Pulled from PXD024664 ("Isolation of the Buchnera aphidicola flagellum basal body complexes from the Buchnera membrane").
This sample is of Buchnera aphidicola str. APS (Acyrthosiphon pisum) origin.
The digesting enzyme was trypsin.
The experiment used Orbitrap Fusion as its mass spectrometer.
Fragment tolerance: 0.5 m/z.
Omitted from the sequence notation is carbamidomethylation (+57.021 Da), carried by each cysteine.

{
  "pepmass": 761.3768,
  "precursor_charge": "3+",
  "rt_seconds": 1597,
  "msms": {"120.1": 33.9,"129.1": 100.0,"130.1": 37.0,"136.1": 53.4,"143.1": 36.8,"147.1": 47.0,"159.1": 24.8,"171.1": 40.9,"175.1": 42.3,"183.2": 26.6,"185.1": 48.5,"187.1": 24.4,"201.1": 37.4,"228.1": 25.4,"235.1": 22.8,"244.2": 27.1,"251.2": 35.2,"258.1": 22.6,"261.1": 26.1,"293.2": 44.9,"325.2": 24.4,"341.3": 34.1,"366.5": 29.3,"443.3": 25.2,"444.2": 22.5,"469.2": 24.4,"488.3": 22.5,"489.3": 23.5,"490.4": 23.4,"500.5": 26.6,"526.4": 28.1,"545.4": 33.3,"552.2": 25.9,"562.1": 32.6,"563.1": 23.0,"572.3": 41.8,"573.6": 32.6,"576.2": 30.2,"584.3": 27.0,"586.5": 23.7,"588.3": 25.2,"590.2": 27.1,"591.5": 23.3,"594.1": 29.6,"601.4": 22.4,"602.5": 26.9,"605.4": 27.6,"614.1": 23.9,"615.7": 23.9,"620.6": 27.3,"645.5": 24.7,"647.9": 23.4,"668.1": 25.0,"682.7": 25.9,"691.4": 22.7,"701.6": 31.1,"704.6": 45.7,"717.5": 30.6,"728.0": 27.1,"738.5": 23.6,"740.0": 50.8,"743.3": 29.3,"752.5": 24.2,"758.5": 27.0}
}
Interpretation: KLVENM[Oxidation]VFLYDNHTDSVNK - strong
Modifications: oxidation on M6
Formula: C100H156N26O33S
Calculated mass: 2281.1049 Da
Error: +1.6 ppm
Intensity explained: 24%
Bonds covered: 7 of 18
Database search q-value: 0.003
Protein match: PTS system mannitol-specific EIICBA component (mtlA, P57635)
Measured neutral mass: 2281.109 Da
Peaks accounted for: 147.1 is y1; 261.1 is y2; 562.1 is y5; 341.3 is b3; 171.1 is b3^2; 584.3 is b5; 366.5 is b6^2; 489.3 is b8^2; 129.1 is y1-18; 244.2 is y2-17; 120.1 is Imm-F; 136.1 is Imm-Y